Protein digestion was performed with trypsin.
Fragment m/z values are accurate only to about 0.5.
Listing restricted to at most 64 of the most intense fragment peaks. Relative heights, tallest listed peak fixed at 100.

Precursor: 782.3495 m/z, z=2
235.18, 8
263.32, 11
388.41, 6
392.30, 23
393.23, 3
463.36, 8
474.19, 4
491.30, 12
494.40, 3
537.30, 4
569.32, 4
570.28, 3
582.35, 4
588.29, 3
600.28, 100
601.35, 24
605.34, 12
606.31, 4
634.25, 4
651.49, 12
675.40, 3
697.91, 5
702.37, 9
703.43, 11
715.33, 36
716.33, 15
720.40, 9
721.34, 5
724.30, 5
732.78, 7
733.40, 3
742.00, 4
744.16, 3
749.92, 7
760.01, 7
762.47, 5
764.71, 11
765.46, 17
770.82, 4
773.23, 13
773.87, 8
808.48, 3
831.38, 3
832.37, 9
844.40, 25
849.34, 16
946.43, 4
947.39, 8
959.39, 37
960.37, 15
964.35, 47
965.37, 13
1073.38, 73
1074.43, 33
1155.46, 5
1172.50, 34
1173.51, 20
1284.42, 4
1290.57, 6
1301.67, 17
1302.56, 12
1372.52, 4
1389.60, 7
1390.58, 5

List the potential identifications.
VYEVNDEDPDNVR - secure, 99%

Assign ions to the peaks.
{"y5": 600.28, "y9": 1073.38, "b8": 964.35, "y8": 959.39, "y6": 715.33, "y10": 1172.50, "y9 isotope": 1074.43, "y7": 844.40, "y5 isotope": 601.35, "b3": 392.30, "y10 isotope": 1173.51, "y11": 1301.67, "b7": 849.34, "y6 isotope": 716.33, "y8 isotope": 960.37, "b8 isotope": 965.37, "precursor-H2O^2+": 773.23, "b5": 605.34, "y11^2+": 651.49, "b4": 491.30, "y11 isotope": 1302.56, "b2": 263.32, "b6": 720.40, "b7-NH3": 832.37, "b6-H2O": 702.37, "b8-NH3": 947.39, "a2": 235.18, "a4": 463.36, "y12^2+": 732.78, "b12": 1389.60, "b11": 1290.57, "b6 isotope": 721.34, "b12 isotope": 1390.58, "y10-NH3": 1155.46, "b8-H2O": 946.43, "b12-NH3": 1372.52, "b5 isotope": 606.31, "b4-NH3": 474.19, "y5-H2O": 582.35, "y9^2+": 537.30, "b3 isotope": 393.23, "b5-NH3": 588.29, "b7-H2O": 831.38}

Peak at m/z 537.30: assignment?
Ion: y9^2+. m/z: 537.30. Corresponds to the last 9 residues (NDEDPDNVR), charge 2+.